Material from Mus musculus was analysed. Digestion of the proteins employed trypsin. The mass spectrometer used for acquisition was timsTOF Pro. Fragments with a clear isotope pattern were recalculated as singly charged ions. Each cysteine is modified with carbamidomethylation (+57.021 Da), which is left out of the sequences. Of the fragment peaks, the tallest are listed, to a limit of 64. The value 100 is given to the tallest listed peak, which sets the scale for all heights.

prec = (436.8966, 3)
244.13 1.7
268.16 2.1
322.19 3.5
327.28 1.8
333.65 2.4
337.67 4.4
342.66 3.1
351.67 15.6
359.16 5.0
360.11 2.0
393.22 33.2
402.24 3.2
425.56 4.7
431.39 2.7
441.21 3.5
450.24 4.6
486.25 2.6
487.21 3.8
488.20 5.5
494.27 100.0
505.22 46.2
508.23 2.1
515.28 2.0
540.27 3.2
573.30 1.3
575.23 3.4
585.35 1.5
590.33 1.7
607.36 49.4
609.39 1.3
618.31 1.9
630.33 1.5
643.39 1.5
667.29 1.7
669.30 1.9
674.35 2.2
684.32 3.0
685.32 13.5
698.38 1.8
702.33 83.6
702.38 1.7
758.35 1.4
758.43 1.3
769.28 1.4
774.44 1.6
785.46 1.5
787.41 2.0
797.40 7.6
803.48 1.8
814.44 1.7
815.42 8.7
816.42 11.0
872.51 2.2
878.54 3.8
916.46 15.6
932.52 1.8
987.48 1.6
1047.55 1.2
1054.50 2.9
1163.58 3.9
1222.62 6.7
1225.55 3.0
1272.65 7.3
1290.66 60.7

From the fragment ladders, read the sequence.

Converting the precursor at m/z 436.8966 (3+) to neutral mass gives 1307.668 Da.

y fragments, read from the C-terminus, starting with one water and one proton (19.018):
y2 322.19: +303.17 = maybe F + R; order not shown
y3 393.22: +71.03 = A
y4 494.27: +101.05 = T
y5 607.36: +113.09 = L/I
From the final y ion to the full peptide (MH+): 701.32 = a stretch that the mass alone does not identify

Take a proton (1.007) as the start and read the b series from the N-terminus:
b2 244.13: +243.12 = maybe D + K, or R + S; order not shown
b3 359.16: +115.03 = D
b4 488.20: +129.04 = E
b? 702.33: +214.13 = maybe L/I + T; order not shown
b? 815.42: +113.09 = L/I
b? 916.46: +101.04 = T
b? 987.48: +71.02 = A
From the last b ion to the whole peptide (MH+, less water): 303.18 = maybe F + R; order not shown

From these steps alone: [243.12 Da]DE[214.13 Da]LTA[303.17 Da]. Each L may be isoleucine.

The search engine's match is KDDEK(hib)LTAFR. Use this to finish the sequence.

243.12: KD, 243.122 by calculation
214.13: K(hib), 214.132 by calculation
303.17: FR, 303.170 by calculation
Calculated mass 1307.672 Da; observed 1307.668 Da.

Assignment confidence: 0.90
Peaks accounted for:
ion	m/z
y4	494.27
b5	702.33
y5	607.36
y3	393.22
b5^2	351.67
b7	916.46
b6	815.42
b6-18	797.40
b4	488.20
b3	359.16
y2	322.19
y6-18^2	402.24
b5-18^2	342.66
b5-18	684.32
a6	787.41
int DDE	360.11
y7-18	932.52
y6-18	803.48
b2	244.13
y5-17	590.33
b8	987.48
y8-18	1047.55